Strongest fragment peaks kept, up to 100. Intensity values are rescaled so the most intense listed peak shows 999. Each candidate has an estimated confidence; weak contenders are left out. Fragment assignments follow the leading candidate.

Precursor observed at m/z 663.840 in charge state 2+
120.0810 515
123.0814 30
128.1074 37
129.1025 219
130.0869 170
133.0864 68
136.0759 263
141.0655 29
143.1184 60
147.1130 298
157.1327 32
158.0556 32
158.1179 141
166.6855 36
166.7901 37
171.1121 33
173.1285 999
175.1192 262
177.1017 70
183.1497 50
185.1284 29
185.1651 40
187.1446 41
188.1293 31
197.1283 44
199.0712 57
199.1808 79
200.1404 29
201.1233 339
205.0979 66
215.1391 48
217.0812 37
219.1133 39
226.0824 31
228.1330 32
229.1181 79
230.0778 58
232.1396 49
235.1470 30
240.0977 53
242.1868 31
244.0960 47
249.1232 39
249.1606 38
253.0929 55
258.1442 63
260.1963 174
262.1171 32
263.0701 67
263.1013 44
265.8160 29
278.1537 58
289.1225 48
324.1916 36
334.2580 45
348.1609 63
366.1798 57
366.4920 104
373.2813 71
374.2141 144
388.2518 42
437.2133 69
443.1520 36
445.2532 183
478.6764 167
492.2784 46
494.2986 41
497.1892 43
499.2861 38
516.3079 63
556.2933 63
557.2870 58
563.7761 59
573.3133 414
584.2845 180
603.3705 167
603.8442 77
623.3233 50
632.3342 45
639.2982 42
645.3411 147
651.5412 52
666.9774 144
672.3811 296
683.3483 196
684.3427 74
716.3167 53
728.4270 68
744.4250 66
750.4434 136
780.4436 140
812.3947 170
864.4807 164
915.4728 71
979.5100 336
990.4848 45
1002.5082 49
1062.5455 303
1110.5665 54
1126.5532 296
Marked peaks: 147.1130 -> y1+ +K, 260.1963 -> y2+ +I, 373.2813 -> y3+ +I, 603.3705 -> y5+ +TE, 750.4434 -> y6+ +F, 864.4807 -> y7+ +N, 979.5100 -> y8+ +D, 1126.5532 -> y9+ +M[Oxidation], 563.7761 -> y9++, 201.1233 -> b2+ +SI, 348.1609 -> b3+ +M[Oxidation], 129.1025 -> y1-H2O+, 130.0869 -> y1-NH3+, 242.1868 -> y2-H2O+, 1062.5455 -> y9-CH4SO+, 173.1285 -> a2+, 120.0810 -> immonium F
Top hit: SIM[Oxidation]DNFTEIIK (almost certain)
Modifications: oxidation on M3
Calculated monoisotopic mass: 1325.6537 Da
Intensity explained: 41%
Source protein: Mediator of RNA polymerase II transcription subunit 22 (MED22, Q15528)
Position in protein: 28-38
Stretches of unproven order: S1-I2, T7-E8

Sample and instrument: Species: Homo sapiens. Sample details: run type: fraction series; strain: HEK293; material: cells; dose: 25 µg peptide; fraction: 02. For digestion, trypsin was used. MS/MS fragmentation: HCD.